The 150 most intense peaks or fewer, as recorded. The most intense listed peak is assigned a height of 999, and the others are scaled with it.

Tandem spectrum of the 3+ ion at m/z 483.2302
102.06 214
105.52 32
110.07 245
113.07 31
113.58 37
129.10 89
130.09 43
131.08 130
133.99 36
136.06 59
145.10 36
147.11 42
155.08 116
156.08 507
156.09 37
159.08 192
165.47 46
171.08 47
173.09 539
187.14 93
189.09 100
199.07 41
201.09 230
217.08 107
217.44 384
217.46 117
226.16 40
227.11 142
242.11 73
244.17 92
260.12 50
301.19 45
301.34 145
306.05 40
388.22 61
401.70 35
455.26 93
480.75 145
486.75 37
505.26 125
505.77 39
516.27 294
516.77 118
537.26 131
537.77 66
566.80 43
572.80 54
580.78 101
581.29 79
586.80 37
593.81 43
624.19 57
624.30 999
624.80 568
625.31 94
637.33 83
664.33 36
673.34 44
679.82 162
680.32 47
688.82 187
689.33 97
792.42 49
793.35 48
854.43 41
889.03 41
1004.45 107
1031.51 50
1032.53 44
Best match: AESEAGERYPGGPK, 0.99
PTMs: none
Molecular formula: C61H94N18O23
Calculated monoisotopic mass: 1446.6739 Da
Error: -3.6 ppm
Share of listed intensity explained: 56%
Bonds covered: 9 of 13
From protein: Sorbin and SH3 domain containing 1 (Sorbs1, A0A5F8MPJ2)
Residues: 1029-1042
Organism: Mus musculus
Neutral mass: 1446.669 Da
Annotation: Imm-E (102.06), y1-H2O (129.10), y1-NH3 (130.09), y1 (147.11), internal PG (155.08), a2 (173.09), internal ES-CO (189.09), internal ES-H2O (199.07), b2 (201.09), internal ES (217.08), y2-H2O (226.16), y2 (244.17), a3 (260.12), y3 (301.19), y5 (455.26), y9^2 (480.75), y10^2 (516.27), y10^2 13C (516.77), y11^2 (580.78), y11^2 13C (581.29), y12^2 (624.30), y12^2 13C (624.80), y12^2 13C2 (625.31), y13-H2O^2 (679.82), y13-H2O^2 13C (680.32), y13^2 (688.82), y13^2 13C (689.33)

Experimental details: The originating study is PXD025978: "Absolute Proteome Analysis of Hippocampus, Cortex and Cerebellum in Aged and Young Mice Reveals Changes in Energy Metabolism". Sample origin: Mus musculus. Proteolysis was carried out with trypsin. Setup: Q Exactive HF, HCD.